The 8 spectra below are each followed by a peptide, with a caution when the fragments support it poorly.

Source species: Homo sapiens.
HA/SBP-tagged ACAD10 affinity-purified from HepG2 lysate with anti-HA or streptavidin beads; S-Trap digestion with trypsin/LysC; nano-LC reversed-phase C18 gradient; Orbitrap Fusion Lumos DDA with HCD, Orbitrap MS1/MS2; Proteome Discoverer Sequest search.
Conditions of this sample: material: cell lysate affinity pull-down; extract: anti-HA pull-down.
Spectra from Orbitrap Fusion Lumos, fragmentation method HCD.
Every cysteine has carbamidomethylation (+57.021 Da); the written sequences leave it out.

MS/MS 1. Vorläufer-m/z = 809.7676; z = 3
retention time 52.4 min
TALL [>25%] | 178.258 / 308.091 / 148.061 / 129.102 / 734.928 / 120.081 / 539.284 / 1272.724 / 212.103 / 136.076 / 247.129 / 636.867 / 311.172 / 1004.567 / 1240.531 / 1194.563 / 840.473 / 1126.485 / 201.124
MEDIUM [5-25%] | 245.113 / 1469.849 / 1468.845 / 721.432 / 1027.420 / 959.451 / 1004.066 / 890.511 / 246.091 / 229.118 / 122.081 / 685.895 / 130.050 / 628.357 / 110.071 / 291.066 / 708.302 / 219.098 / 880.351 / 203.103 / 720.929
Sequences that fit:
1) FRIMKALANAGVPVPNVLDLCE - 0.90
Fragment ions: {"F immonium": 120.08, "y1-H2O": 130.05, "y1": 148.06, "y2": 308.09, "int(VPN)": 311.17, "int(PNVLD)": 539.28, "b12-NH3^2+": 628.36, "b12^2+": 636.87, "b14^2+": 734.93, "b16^2+": 840.47, "y8": 959.45, "b19^2+": 1004.07, "b19^2+ M+1": 1004.57, "b12": 1272.72, "b14": 1468.85, "b14 M+1": 1469.85}

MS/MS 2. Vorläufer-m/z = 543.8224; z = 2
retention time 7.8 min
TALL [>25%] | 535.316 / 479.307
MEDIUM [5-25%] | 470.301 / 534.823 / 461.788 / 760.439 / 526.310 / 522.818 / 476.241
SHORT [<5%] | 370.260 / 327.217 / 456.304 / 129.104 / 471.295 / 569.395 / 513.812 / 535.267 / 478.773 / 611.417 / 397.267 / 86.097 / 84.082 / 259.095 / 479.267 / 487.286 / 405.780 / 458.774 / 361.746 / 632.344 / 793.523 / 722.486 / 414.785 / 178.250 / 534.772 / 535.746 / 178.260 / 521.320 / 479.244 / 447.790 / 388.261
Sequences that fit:
1) LGRKRKAEE - 0.99
Fragment ions: {"K-NH3 immonium": 84.08, "L/I immonium": 86.10, "y2-H2O": 259.10, "b3": 327.22, "b6-NH3^2+": 361.75, "b6^2+": 370.26, "b7-NH3^2+": 397.27, "b7^2+": 405.78, "y7^2+": 458.77, "b8-NH3^2+": 461.79, "b8^2+": 470.30, "y4": 476.24, "y8-NH3^2+": 478.77, "y8^2+": 487.29, "precursor-H2O^2+": 534.82, "precursor-NH3^2+": 535.32, "b5": 611.42, "y5": 632.34, "b6-NH3": 722.49, "y6": 760.44, "b7-NH3": 793.52}

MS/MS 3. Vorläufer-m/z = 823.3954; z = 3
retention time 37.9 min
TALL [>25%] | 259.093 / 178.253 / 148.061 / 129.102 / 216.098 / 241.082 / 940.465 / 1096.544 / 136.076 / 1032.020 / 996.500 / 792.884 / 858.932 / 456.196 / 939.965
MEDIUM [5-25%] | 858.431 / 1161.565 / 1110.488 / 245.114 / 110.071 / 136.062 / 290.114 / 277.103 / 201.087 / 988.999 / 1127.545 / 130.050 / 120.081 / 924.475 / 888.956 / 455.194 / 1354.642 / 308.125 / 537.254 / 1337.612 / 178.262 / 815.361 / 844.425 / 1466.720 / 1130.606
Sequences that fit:
1) SQFTDRYPDNLKHLYLAEEE - 0.90
Fragment ions: {"H immonium": 110.07, "F immonium": 120.08, "y1-H2O": 130.05, "Y immonium": 136.08, "y1": 148.06, "int(AE)": 201.09, "b2": 216.10, "y2-H2O": 259.09, "y2": 277.10, "b13-H2O^2+": 792.88, "b14^2+": 858.43, "b14^2+ M+1": 858.93, "b15^2+": 939.97, "b15^2+ M+1": 940.47, "b16^2+": 996.50, "b17^2+": 1032.02, "b18^2+": 1096.54, "b9": 1110.49, "b11": 1337.61}

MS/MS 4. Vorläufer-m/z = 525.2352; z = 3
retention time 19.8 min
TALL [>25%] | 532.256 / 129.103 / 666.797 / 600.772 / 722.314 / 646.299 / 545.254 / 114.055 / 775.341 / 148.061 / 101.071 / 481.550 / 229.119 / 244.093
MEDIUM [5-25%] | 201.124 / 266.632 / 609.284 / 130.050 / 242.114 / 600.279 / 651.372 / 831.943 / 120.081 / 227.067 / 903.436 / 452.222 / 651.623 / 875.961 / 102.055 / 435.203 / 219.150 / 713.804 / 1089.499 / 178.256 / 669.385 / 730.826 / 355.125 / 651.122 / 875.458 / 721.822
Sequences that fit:
1) [Acetyl]-AQDQGEKENPMRE - 0.99
Fragment ions: {"Q immonium": 101.07, "E immonium": 102.06, "b1": 114.06, "y1-H2O": 130.05, "y1": 148.06, "b2": 242.11, "int(QD)": 244.09, "y4^2+": 266.63, "y3": 435.20, "y7^2+": 452.22, "y4": 532.26, "y9^2+": 545.25, "y10-H2O^2+": 600.28, "y10-NH3^2+": 600.77, "y10^2+": 609.28, "y5": 646.30, "y11^2+": 666.80, "y12-H2O^2+": 721.82, "y12-NH3^2+": 722.31, "y12^2+": 730.83, "y6": 775.34, "y7": 903.44, "y9": 1089.50}

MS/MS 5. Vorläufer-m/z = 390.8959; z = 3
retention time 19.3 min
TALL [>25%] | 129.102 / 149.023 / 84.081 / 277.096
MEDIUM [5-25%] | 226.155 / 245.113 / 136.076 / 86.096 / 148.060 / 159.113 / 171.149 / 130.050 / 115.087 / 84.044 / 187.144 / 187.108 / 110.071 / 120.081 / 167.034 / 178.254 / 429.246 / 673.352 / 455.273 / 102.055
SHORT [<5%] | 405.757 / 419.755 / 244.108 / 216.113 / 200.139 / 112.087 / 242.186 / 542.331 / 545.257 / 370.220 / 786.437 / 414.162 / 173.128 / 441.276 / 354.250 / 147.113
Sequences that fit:
1) VVSVLKDGKPE - 0.99
Fragment ions: {"E-H2O immonium": 84.04, "K-NH3 immonium": 84.08, "L/I immonium": 86.10, "E immonium": 102.06, "y1-H2O": 130.05, "y1": 148.06, "a2": 171.15, "y3^2+": 187.11, "y2": 245.11, "b9-NH3^2+": 455.27, "y5": 545.26, "y6": 673.35, "y7": 786.44}

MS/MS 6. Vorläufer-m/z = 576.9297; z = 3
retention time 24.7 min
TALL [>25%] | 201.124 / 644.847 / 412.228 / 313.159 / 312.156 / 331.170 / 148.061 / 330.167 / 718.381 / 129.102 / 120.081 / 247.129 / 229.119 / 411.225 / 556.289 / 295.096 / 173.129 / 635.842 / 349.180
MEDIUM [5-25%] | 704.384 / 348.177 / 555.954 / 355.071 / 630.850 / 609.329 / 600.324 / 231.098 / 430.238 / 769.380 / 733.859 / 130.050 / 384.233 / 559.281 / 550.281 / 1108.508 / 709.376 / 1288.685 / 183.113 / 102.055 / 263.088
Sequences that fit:
1) TKPARPDPIDMDEDE - 0.60
Fragment ions: {"E immonium": 102.06, "y1-H2O": 130.05, "y1": 148.06, "y2": 263.09, "b13^2+": 733.86}

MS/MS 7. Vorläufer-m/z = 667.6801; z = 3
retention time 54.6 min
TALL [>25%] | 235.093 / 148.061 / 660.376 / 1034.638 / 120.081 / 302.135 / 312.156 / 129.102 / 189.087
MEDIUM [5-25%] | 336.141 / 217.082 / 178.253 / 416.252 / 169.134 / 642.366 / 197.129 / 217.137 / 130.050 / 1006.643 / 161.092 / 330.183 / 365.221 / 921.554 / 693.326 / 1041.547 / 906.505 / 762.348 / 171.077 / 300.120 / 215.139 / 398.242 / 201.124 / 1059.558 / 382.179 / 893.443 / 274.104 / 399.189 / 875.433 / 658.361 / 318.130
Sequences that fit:
1) MLKTSVPVDSFFSLLTSE - 0.60
Fragment ions: {"F immonium": 120.08, "y1-H2O": 130.05, "y1": 148.06, "int(TS-CO)": 161.09, "int(VP-CO)": 169.13, "int(TS-H2O)": 171.08, "int(TS)": 189.09, "int(VP)": 197.13, "int(SL)": 201.12, "int(LT)": 215.14, "y2-H2O": 217.08, "a2": 217.14, "y2": 235.09, "int(VDS)": 302.14, "int(PVD)": 312.16, "y3-H2O": 318.13, "y3": 336.14, "int(SFF)": 382.18, "int(PVDS)": 399.19, "int(KTSV)": 416.25, "b6-H2O": 642.37, "b6": 660.38, "int(PVDSFF)": 693.33, "b10-NH3": 1041.55}

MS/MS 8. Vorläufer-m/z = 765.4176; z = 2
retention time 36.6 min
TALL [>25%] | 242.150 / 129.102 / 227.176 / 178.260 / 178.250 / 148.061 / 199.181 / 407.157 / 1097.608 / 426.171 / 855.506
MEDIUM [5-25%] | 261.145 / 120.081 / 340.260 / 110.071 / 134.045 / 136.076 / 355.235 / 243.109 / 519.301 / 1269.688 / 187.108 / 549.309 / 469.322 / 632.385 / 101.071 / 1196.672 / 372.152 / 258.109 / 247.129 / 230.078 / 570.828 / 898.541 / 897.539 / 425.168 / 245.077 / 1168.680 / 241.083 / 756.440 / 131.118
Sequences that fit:
1) ISTLRGQVGGQVSVE - 0.90
Fragment ions: {"Q immonium": 101.07, "y1": 148.06, "y2": 247.13, "b11^2+": 549.31, "b7": 756.44, "b8": 855.51, "b11": 1097.61, "a12": 1168.68, "b12": 1196.67}